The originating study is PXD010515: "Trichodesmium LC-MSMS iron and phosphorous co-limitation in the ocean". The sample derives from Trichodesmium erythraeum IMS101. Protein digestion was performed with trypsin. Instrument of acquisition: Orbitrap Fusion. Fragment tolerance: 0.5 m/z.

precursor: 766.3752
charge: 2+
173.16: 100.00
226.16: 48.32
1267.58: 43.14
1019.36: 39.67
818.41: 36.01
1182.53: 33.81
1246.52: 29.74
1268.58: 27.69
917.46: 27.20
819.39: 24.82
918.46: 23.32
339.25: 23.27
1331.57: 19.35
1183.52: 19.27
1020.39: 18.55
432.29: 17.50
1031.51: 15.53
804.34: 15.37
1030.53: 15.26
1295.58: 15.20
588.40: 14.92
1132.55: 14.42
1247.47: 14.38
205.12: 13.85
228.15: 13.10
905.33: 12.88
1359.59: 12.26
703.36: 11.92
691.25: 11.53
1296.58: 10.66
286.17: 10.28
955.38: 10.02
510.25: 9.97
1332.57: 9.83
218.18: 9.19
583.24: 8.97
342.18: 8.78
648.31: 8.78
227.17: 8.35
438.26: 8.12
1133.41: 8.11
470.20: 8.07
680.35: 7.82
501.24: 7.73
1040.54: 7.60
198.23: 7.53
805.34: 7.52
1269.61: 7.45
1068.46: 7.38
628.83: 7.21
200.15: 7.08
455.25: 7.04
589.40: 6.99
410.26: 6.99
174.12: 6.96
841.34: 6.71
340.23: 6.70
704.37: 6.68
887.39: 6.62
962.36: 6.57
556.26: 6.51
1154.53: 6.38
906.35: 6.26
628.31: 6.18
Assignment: ERM[+15.9949]EELTGGLNLPG - 98%
Modified residues: oxidation on M3
Formula: C63H106N18O24S
Monoisotopic mass: 1530.7348 Da
Intensity explained: 33%
Cleavages seen: 7 of 13
Protein match: Nucleoid-associated protein Tery_4027 (Tery_4027, Q10XH9)
Residues: 121-134
Protein's organism: Trichodesmium erythraeum
Observed mass: 1530.736 Da
Identified fragments:
173.16: y2
841.34: y9
691.25: b5
804.34: b6
905.33: b7
962.36: b8
1019.36: b9
510.25: b9++
1132.55: b10
1359.59: b12
680.35: b12++
887.39: b7-H2O
286.17: y3 or b2
1246.52: b11 or y12
805.34: b6 isotope
906.35: b7 isotope
1020.39: b9 isotope
1133.41: b10 isotope